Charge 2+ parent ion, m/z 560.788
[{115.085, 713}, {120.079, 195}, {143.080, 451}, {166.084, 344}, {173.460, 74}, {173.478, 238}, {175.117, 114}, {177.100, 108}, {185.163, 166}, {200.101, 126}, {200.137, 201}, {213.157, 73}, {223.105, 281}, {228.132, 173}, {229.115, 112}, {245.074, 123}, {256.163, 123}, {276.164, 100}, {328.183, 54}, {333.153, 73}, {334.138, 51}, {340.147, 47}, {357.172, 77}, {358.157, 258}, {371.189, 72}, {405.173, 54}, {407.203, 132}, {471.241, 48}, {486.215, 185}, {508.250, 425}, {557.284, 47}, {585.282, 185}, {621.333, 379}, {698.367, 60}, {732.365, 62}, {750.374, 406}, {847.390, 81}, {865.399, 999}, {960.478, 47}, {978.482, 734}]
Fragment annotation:
| m/z | ion |
|---|---|
| 115.085 | a1 |
| 143.080 | b1 |
| 175.117 | y1 |
| 229.115 | int LD |
| 245.074 | int DE |
| 256.163 | b2 |
| 276.164 | y2 |
| 334.138 | int TMT |
| 340.147 | int LDE-H2O |
| 358.157 | int LDE |
| 371.189 | b3 |
| 407.203 | y3 |
| 471.241 | int LDEL |
| 508.250 | y4 |
| 621.333 | y5 |
| 732.365 | y6-H2O |
| 750.374 | y6 |
| 847.390 | y7-H2O |
| 865.399 | y7 |
| 960.478 | y8-H2O |
| 978.482 | y8 |
First choice: (carb)-VLDELTMTR (prob. 85%)
Modifications: carbamylation on the N-terminus
Formula: C46H81N13O17S
Residues the ladder does not order: none

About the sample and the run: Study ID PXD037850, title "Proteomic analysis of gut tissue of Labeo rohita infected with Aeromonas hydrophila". Sample organism: Labeo rohita. Experimental condition: material: intestine tissue; treatment: vehicle (PBS injection); time: 48 hours post infection. The digesting enzyme was trypsin. Peptides were fragmented with HCD and the spectra were recorded on Orbitrap Fusion.